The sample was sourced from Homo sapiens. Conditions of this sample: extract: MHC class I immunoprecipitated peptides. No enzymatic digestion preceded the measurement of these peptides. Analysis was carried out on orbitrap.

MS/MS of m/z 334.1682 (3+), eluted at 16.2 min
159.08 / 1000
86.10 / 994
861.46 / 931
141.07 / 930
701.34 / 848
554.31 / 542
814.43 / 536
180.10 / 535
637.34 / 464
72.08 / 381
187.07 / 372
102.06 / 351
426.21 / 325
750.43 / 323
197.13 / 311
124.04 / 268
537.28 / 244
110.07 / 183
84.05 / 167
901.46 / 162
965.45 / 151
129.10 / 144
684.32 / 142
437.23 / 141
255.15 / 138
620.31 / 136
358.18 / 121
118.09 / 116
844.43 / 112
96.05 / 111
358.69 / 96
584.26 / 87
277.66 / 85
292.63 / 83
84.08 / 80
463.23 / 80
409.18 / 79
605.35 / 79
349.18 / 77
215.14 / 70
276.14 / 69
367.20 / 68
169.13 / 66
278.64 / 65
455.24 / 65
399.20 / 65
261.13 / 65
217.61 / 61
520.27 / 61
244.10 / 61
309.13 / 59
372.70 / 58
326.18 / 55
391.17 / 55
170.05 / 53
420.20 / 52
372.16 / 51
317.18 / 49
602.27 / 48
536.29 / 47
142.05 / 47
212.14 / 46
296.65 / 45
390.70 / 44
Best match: GEIM[+15.9949]KGNHV, 99%
Elemental formula: C41H69N13O14S | Calculated mass: 999.4808 Da | Precursor error: +2.0 ppm | Share of listed intensity explained: 58% | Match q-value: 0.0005 | Precursor neutral mass: 999.483 Da
Explained peaks:
ion	m/z
y1	118.09
y2	255.15
y4	426.21
y5	554.31
y5^2	277.66
y6	701.34
y7	814.43
b2	187.07
y4-NH3	409.18
y5-NH3	537.28
y6-CH4SO	637.34
y6-NH3	684.32
y7-CH4SO	750.43
y7-NH3^2	399.20
y8-H2O^2	463.23
a2	159.08
int IM[+15.9949]	261.13
int GNH	309.13
int KGNH	437.23
imm. V	72.08
imm. E-H2O	84.05
imm. K-NH3	84.08
imm. L/I	86.10
imm. E	102.06
imm. H	110.07